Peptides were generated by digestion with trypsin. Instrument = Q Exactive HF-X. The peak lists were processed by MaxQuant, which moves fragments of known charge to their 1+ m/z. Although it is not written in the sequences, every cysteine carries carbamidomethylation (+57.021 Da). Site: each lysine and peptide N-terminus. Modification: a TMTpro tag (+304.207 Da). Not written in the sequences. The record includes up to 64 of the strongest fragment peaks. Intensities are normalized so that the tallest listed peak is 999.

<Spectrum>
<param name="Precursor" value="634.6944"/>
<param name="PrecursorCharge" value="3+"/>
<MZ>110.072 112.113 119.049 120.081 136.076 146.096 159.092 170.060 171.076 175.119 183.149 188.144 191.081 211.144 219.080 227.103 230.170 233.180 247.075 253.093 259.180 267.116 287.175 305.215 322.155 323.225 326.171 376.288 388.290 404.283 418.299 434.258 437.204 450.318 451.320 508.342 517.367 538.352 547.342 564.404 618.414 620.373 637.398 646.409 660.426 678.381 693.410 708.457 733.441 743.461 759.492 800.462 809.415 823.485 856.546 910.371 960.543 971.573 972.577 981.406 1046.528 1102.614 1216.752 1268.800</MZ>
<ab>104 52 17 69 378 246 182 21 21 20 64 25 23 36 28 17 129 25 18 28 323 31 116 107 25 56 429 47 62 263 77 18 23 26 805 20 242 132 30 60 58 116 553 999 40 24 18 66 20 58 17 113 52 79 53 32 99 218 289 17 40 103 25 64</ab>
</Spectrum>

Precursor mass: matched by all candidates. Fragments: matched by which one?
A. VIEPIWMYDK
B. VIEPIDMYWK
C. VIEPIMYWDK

B
Count the b and y ions that match: 7 for A, 11 for B and 7 for C.

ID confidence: 0.99
Fragment ions: 451.320: y(1), 637.398: y(2), 800.462: y(3), 1046.528: y(5), 404.283: b(1), 517.367: b(2), 646.409: b(3), 743.461: b(4), 856.546: b(5), 971.573: b(6), 1102.614: b(7), 620.373: y(2)-NH3, 376.288: a(1), 618.414: a(3), 183.149: int PI-CO, 211.144: int PI, 219.080: int DM-CO, 227.103: int EP, 247.075: int DM, 326.171: int PID, 136.076: imm(Y), 159.092: imm(W), 305.215: whole tag